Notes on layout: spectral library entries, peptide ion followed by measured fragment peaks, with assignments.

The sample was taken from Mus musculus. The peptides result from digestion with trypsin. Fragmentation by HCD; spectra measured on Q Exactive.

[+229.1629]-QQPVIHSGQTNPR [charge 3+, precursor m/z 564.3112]
110.072 100 imm H
114.544 5
114.575 6
136.299 5
136.339 6
136.570 5
136.685 5
165.003 5
165.256 5
165.404 5
165.410 5
165.464 5
169.134 13
175.119 11 y(1)
204.159 6
225.098 11 internal-HS
229.650 6
230.170 14 tag ion
243.647 10
248.181 24
251.150 5 internal-IH
255.145 16 y(2)-NH3
257.721 5
257.824 5
258.124 5
258.333 5
258.374 6
258.425 7
258.480 5
272.171 13 y(2)
327.710 6
336.623 5
336.698 6
337.302 5
337.547 5
337.596 8
358.229 15 b(1)
375.255 12
439.715 9 y(8)-H2O++
458.192 7
458.288 6 a(2)
459.364 6
459.397 5
459.618 7
486.287 72 b(2)
583.339 8 b(3)
654.413 19 a(4)
659.610 5
661.584 5
661.634 6
662.072 5
672.342 18 y(6)
682.408 38 b(4)
759.373 47 y(7)
767.494 7 a(5)
795.492 17 b(5)
896.432 24 y(8)
1009.511 8 y(9)
1030.816 6
1030.917 5
1031.646 6
1031.746 6
1034.064 6
1034.156 7
Confidence: confident

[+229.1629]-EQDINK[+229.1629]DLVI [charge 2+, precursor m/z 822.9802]
156.123 2
173.149 4
176.159 4
186.153 3
188.159 3
230.170 36 tag ion
248.180 2
331.217 9 a(1)
359.212 17 b(1)
459.276 2 y(4)
473.292 2 internal-K[+229.1629]D
487.270 6 b(2)
505.282 2
530.312 2
579.846 5 y(8)++
587.334 3 internal-NK[+229.1629]D
593.843 6 b(6)++
602.297 37 b(3)
602.354 2
615.365 4
642.353 2 b(7)-H2O++
642.844 4 b(7)-NH3++
650.858 2
651.357 100 b(7)++
693.901 8
700.418 6 internal-DINK[+229.1629]
707.405 2
707.899 30 b(8)++
715.380 8 b(4)
732.403 1
743.435 10
757.433 17 b(9)++
766.438 12
813.500 2
813.975 3 parent-H2O++
814.467 4 parent-NH3++
815.446 2
816.537 3 y(5)
829.423 7 b(5)
846.450 3
912.572 2 y(6)-H2O
930.580 6 y(6)
943.502 3
1028.560 2
1029.555 2
1031.565 2
1043.664 7 y(7)
1072.542 2
1126.553 2
1129.567 2
1143.582 7
1146.591 8
1158.692 2 y(8)
1256.669 3
1259.677 4
1286.752 3 y(9)
1330.752 2
1355.735 3
1358.742 3
1415.794 2
1469.808 2
1472.812 2
1486.828 7
1489.839 9
Confidence: confident